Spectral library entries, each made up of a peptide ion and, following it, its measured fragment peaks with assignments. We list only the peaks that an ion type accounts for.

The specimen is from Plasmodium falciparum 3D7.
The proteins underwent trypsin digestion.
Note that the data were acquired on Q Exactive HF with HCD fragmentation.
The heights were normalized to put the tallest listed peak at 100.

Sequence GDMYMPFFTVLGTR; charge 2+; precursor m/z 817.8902
* 120.081(7%) [immonium F]
* 136.076(34%) [immonium Y]
* 175.117(5%) [y1]
* 276.097(4%) [a3]
* 304.095(31%) [b3]
* 333.183(6%) [y3]
* 439.166(7%) [a4]
* 467.161(8%) [b4]
* 545.330(5%) [y5]
* 646.378(6%) [y6]
* 793.460(11%) [y7]
* 940.532(8%) [y8]
* 1037.577(100%) [y9]
* 1168.623(16%) [y10]
Certainty: confident